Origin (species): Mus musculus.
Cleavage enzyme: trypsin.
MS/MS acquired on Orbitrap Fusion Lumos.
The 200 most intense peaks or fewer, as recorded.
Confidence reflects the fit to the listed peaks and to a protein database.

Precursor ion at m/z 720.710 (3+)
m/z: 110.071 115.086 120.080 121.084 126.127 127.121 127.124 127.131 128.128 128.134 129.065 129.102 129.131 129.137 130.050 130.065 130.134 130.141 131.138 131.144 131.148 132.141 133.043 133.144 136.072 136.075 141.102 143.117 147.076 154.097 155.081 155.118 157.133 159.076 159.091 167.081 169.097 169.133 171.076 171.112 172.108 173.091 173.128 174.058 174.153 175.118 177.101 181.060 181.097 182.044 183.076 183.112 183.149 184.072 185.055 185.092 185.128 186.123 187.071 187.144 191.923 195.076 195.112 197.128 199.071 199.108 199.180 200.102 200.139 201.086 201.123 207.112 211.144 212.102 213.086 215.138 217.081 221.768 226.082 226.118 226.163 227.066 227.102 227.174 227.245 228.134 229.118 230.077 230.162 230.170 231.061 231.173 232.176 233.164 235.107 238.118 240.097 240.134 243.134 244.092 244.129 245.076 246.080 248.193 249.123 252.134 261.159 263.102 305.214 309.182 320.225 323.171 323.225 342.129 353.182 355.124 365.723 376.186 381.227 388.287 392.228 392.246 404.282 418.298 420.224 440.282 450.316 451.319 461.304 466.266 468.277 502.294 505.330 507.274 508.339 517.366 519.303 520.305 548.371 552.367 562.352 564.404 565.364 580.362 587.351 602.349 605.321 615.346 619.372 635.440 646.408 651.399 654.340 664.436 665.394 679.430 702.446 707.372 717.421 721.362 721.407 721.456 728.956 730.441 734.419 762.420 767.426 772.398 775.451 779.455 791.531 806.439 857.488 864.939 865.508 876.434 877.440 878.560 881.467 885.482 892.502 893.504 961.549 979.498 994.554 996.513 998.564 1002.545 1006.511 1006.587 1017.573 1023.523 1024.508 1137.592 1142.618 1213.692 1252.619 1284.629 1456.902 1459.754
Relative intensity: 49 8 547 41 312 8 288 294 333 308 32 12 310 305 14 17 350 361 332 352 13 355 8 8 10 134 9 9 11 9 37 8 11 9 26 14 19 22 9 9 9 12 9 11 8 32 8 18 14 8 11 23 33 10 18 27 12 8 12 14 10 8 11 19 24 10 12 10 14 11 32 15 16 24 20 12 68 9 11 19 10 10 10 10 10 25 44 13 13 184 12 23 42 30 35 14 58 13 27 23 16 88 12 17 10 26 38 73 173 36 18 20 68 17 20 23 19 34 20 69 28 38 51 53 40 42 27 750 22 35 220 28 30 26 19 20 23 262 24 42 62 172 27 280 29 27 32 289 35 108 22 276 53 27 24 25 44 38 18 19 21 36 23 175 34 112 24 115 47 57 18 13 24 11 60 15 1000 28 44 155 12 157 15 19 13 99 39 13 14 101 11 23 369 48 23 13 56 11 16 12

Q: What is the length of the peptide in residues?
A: 12 residues.

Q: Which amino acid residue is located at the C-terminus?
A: Lysine, K.

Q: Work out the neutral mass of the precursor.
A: From (m/z − 1.00728) × 3 we get 2159.108 Da.

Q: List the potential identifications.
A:
1. (+304.21)-YFFDFLDEQAEK(+304.21)	very strong, 99%

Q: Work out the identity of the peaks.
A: 120.080 (Imm-F) | 121.084 (Imm-F isotope) | 126.127 (tag reporter) | 127.121 (tag reporter) | 127.124 (tag reporter) | 127.131 (tag reporter) | 128.128 (tag reporter) | 128.134 (tag reporter) | 129.131 (tag reporter) | 129.137 (tag reporter) | 130.134 (tag reporter) | 130.141 (tag reporter) | 131.138 (tag reporter) | 131.144 (tag reporter) | 131.148 (tag reporter) | 132.141 (tag reporter) | 133.144 (tag reporter) | 136.075 (Imm-Y) | 172.108 (int. QA-CO) | 173.091 (int. AE-CO) | 183.076 (int. AE-H2O) | 200.102 (int. QA) | 201.086 (int. AE) | 201.123 (int. LD-CO) | 217.081 (int. DE-CO) | 226.163 (y1 2+) | 227.066 (int. DE-H2O) | 229.118 (int. LD) | 233.164 (int. FL-CO) | 235.107 (int. FD-CO) | 245.076 (int. DE) | 246.080 (int. DE isotope) | 261.159 (int. FL) | 263.102 (int. FD) | 305.214 (whole tag) | 376.186 (int. DFL) | 381.227 (y4-H2O 2+) | 440.282 (a1) | 451.319 (y1) | 468.277 (b1) | 562.352 (y2-H2O) | 580.362 (y2) | 587.351 (a2) | 615.346 (b2) | 651.399 (y3) | 734.419 (a3) | 762.420 (b3) | 779.455 (y4) | 877.440 (b4) | 996.513 (a5) | 1023.523 (y6) | 1024.508 (b5) | 1137.592 (b6) | 1252.619 (b7)
Likely also present: (+304.21)-SDFINIGGFDLDIK(+304.21)/3 at m/z 721.40, with 507.274 (b2) | 564.404 (y2) | 654.340 (b3) | 679.430 (y3) | 767.426 (b4) | 881.467 (b5) | 994.554 (b6)